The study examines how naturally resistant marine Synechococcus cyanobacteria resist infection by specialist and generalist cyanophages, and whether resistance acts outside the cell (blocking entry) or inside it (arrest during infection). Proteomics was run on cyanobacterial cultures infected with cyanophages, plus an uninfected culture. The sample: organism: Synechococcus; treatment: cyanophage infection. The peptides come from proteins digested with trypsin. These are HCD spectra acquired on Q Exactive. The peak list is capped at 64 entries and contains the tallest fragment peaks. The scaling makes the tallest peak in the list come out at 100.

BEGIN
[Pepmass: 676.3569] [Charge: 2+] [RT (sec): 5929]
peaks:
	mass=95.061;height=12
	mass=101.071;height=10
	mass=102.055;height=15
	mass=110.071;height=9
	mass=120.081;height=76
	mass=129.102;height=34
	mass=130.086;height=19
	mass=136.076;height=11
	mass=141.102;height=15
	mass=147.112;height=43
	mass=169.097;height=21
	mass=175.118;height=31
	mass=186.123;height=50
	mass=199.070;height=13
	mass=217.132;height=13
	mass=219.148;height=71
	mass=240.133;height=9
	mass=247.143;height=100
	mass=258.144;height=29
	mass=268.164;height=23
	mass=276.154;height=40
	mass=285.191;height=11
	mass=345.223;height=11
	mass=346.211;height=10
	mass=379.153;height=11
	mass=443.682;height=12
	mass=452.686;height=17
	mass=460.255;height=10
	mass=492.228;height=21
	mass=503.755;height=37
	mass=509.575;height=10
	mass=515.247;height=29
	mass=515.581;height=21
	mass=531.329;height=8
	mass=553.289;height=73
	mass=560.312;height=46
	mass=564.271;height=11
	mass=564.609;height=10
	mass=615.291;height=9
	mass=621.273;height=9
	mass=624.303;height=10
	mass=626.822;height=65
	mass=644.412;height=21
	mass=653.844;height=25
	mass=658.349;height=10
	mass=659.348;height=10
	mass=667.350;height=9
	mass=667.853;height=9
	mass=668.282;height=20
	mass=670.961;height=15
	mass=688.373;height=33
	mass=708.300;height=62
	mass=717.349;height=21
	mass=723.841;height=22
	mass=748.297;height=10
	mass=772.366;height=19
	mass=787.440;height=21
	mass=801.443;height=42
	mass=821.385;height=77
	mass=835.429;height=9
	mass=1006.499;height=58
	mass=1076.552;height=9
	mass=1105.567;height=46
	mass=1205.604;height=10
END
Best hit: VFVK[Carbamidomethyl]ISESEEK
Posterior probability: 90%
Elemental formula: C60H98N14O21
Mass error: -2.8 ppm
Matched intensity: 59%
Backbone bonds with an ion: 9 of 10
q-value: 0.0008
Assigned peaks: 147.112 [y1], 276.154 [y2], 492.228 [y4], 621.273 [y5], 708.300 [y6], 821.385 [y7], 1006.499 [y8], 503.755 [y8++], 1105.567 [y9], 553.289 [y9++], 626.822 [y10++], 247.143 [b2], 346.211 [b3], 531.329 [b4], 644.412 [b5], 1076.552 [b9], 1205.604 [b10], 129.102 [y1-H2O], 130.086 [y1-NH3], 258.144 [y2-H2O], 219.148 [a2], 667.350 [p-H2O++], 285.191 [internal VK[Carbamidomethyl]], 102.055 [E immonium], 120.081 [F immonium], 667.853 [p-H2O++ M+1]